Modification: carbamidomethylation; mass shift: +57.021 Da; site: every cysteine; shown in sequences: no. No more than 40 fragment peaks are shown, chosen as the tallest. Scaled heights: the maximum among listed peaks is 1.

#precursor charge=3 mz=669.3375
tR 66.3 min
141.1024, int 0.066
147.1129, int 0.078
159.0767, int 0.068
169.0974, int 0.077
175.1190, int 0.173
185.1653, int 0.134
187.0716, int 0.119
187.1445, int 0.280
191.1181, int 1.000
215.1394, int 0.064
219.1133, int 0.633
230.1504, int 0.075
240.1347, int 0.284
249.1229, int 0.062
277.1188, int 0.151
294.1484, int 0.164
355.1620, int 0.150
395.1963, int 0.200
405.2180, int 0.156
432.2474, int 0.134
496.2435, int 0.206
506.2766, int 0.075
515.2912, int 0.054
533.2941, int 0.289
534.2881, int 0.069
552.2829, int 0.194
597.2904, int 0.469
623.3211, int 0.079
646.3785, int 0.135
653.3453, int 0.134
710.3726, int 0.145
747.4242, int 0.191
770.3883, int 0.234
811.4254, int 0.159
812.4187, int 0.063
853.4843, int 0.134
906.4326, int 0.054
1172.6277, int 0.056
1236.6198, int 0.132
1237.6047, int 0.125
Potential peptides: {"FAFEKFPAADATLTTTM(ox)K": 0.99}
PTMs: oxidation on M17
Molecular formula: C92H140N20O28S
Error: +2.0 ppm
Matched intensity: 82%
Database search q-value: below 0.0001
Source protein: Carbamoyl phosphate synthase large chain (carB, A0AAJ5VEA5)
Neutral mass: 2004.991 Da
Order taken from the database: F1-A2, F3-K5, P7-A11
Annotation:
mz,ion
147.1129,y1
294.1484,y2
395.1963,y3
496.2435,y4
597.2904,y5
710.3726,y6
811.4254,y7
1236.6198,y12
219.1133,b2
623.3211,b5
770.3883,b6
230.1504,y2-CH4SO
277.1188,y2-NH3
432.2474,y4-CH4SO
533.2941,y5-CH4SO
646.3785,y6-CH4SO
747.4242,y7-CH4SO
191.1181,a2
141.1024,internal-PA-CO
159.0767,internal-AD-CO
169.0974,internal-PA
187.0716,internal-AD
187.1445,internal-TL-CO
215.1394,internal-TL
240.1347,internal-PAA
355.1620,internal-PAAD
552.2829,internal-FEKF

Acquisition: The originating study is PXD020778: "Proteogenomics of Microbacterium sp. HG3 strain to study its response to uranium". The sample was sourced from Microbacterium sp. The sample: strain: HG3. Proteins were subjected to digestion with trypsin. The experiment used Q Exactive HF as its mass spectrometer.